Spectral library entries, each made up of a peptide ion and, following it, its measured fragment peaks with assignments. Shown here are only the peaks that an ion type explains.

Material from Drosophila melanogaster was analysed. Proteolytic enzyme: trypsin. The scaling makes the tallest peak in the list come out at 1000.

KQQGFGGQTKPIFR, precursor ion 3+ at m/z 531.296
(120.082, 479) = imm(F);
(175.121, 777) = y1+;
(177.104, 205) = int(GF-CO);
(186.089, 160) = int(QG);
(205.100, 294) = int(GF);
(212.142, 240) = int(TK-H2O);
(230.153, 472) = int(TK);
(239.153, 351) = b2-H2O+;
(240.137, 360) = b2-NH3+;
(257.127, 157) = int(QQ);
(257.164, 263) = b2+;
(266.669, 283) = y4++;
(305.165, 242) = y2-NH3+;
(322.192, 346) = y2+;
(333.160, 186) = int(QGF);
(385.224, 175) = b3+;
(435.277, 207) = y3+;
(502.295, 494) = y9++;
(515.304, 355) = y4-NH3+;
(525.626, 277) = prec-NH3+++;
(575.829, 250) = y10++;
(604.341, 620) = y11++;
(659.365, 598) = y12-H2O++;
(659.861, 991) = y12-NH3++;
(660.432, 441) = y5+;
(668.364, 258) = y12++;
(703.359, 228) = b7+;
(723.396, 427) = y13-H2O++;
(723.890, 744) = y13-NH3++;
(732.400, 231) = y13++;
(761.477, 1000) = y6+;
(831.419, 351) = b8+;
(889.536, 196) = y7+;
(932.469, 213) = b9+;
(946.561, 252) = y8+;
(986.545, 175) = y9-NH3+;
(1003.581, 625) = y9+;
(1207.672, 367) = y11+
How sure: secure, 99%